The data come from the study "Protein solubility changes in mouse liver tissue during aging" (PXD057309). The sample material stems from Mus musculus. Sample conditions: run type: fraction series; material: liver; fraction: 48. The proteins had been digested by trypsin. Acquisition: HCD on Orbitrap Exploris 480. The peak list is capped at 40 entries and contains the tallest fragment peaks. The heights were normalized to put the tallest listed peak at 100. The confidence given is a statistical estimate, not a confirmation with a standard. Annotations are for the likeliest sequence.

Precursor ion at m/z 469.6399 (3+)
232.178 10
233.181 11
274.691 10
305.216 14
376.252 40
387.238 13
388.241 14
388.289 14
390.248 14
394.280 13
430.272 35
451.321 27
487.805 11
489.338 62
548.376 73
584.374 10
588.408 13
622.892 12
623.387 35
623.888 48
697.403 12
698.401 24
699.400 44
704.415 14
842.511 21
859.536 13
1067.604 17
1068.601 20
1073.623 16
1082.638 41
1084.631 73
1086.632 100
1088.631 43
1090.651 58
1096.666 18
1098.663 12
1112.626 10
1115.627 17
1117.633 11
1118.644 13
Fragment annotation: y2^2 = 274.691 | tag ion = 305.216 | b1 = 376.252 | b5^2 = 430.272 | y1 = 451.321 | b2 = 489.338 | y2 = 548.376 | b3 = 588.408 | b5-NH3 = 842.511 | b5 = 859.536
Matches: {"(+304.21)-AIVRDPK(+304.21)": "very likely, 95%"}
PTMs: a TMTpro tag on the N-terminus and a TMTpro tag on K7; Formula: C51[13C]14H113N13[15N]4O16; Error: +5.4 ppm; Species: Mus musculus; Residues the ladder does not order: R4-D5